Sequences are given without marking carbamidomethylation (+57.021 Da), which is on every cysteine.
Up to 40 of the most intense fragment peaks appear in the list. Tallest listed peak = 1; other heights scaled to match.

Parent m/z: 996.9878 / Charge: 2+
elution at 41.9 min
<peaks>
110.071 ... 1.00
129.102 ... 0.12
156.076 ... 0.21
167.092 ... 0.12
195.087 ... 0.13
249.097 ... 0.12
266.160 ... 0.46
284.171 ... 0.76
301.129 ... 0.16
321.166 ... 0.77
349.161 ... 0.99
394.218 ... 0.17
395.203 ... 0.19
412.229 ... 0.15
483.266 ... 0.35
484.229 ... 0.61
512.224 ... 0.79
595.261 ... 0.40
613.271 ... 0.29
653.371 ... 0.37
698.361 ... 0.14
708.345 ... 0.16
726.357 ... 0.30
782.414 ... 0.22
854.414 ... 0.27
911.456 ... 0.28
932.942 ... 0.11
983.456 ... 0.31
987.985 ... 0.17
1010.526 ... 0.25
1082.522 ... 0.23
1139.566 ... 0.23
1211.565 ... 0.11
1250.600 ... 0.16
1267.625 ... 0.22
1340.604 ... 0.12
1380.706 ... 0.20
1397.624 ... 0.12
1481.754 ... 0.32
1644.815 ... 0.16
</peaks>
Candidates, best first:
1. PGGHYTLQEVEEGLAQHK | 99%
PTMs: none; Chemical formula: C87H133N25O29; Source protein: Alanine--glyoxylate aminotransferase (AGXT, P21549); Protein positions: 130-147; Order not fixed by the main ion series: P1-H4, H17-K18
Identified fragments:
<peaks>
110.071 ... 1.00 = H immonium
129.102 ... 0.12 = y1-H2O+
156.076 ... 0.21 = ?
167.092 ... 0.12 = internal-GH-CO
195.087 ... 0.13 = internal-GH
249.097 ... 0.12 = ?
266.160 ... 0.46 = y2-H2O+
284.171 ... 0.76 = y2+
301.129 ... 0.16 = internal-HY
321.166 ... 0.77 = a4+
349.161 ... 0.99 = b4+
394.218 ... 0.17 = y3-H2O+
395.203 ... 0.19 = y3-NH3+
412.229 ... 0.15 = y3+
483.266 ... 0.35 = y4+
484.229 ... 0.61 = a5+
512.224 ... 0.79 = b5+
595.261 ... 0.40 = b6-H2O+
613.271 ... 0.29 = b6+
653.371 ... 0.37 = y6+
698.361 ... 0.14 = a7+
708.345 ... 0.16 = b7-H2O+
726.357 ... 0.30 = b7+
782.414 ... 0.22 = y7+
854.414 ... 0.27 = b8+
911.456 ... 0.28 = y8+
932.942 ... 0.11 = ?
983.456 ... 0.31 = b9+
987.985 ... 0.17 = p-H2O++
1010.526 ... 0.25 = y9+
1082.522 ... 0.23 = b10+
1139.566 ... 0.23 = y10+
1211.565 ... 0.11 = b11+
1250.600 ... 0.16 = y11-NH3+
1267.625 ... 0.22 = y11+
1340.604 ... 0.12 = b12+
1380.706 ... 0.20 = y12+
1397.624 ... 0.12 = b13+
1481.754 ... 0.32 = y13+
1644.815 ... 0.16 = y14+
</peaks>

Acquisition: The sample is from Homo sapiens. Experimental condition: clinical group: histologically normal; time: adult; material: liver; extract: basic reversed-phase peptide fractionation; method: basic reversed-phase fractionation, LTQ Orbitrap Velos; fraction: 15. Which fragmentation method? HCD.